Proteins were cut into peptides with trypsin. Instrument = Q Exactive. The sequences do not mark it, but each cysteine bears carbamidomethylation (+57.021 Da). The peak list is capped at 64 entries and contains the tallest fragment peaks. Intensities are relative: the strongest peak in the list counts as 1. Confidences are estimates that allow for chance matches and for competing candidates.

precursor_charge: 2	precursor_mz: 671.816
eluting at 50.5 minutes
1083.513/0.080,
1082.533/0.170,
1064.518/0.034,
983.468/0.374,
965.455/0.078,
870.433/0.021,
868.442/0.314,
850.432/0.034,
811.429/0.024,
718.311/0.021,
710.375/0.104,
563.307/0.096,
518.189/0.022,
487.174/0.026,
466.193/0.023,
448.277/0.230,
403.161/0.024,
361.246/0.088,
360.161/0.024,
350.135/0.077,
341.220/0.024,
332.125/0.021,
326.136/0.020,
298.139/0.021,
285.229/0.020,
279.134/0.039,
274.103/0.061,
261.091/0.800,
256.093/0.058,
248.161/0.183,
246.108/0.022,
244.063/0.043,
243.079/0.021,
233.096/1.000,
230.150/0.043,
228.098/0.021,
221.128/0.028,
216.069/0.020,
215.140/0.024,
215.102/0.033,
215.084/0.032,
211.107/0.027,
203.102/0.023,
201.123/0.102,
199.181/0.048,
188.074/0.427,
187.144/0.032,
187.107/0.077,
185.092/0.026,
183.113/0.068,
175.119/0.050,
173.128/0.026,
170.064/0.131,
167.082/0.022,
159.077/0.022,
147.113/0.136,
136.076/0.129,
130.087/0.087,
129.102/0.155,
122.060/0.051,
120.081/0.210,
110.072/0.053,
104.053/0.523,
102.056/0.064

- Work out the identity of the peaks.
  147.11 (y1+ +K), 248.16 (y2+ +T), 361.25 (y3+ +L), 448.28 (y4+ +S), 563.31 (y5+ +D), 710.38 (y6+ +F), 811.43 (y7+ +T), 868.44 (y8+ +G), 983.47 (y9+ +D), 1082.53 (y10+ +V), 261.09 (b2+ +ME), 360.16 (b3+ +V), 129.10 (y1-H2O+), 130.09 (y1-NH3+), 230.15 (y2-H2O+), 850.43 (y8-H2O+), 965.46 (y9-H2O+), 1064.52 (y10-H2O+), 243.08 (b2-H2O+), 233.10 (a2+), 159.08 (internal GT), 173.13 (internal SL-CO), 183.11 (internal SL-H2O), 187.11 (internal VD-CO), 187.14 (internal LT-CO), 201.12 (internal SL), 215.10 (internal VD), 215.14 (internal LT), 256.09 (internal DGT-H2O), 274.10 (internal DGT), 332.13 (internal FDS-H2O), 350.14 (internal FDS), 102.06 (imm. E), 104.05 (imm. M), 120.08 (imm. F)

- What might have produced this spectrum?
  MEVDGTFDSLTK
Probability correct: 0.99
Other contenders: none found

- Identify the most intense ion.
  That peak, m/z 233.096, is a2+: the first 2 residues (ME), charge 1+, minus CO.

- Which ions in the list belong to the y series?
  y1, y2, y3, y4, y5, y6, y7, y8, y9 and y10.

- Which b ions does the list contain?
  b2 and b3.

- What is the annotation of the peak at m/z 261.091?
  m/z 261.091 is b2+: the first 2 residues (ME), charge 1+.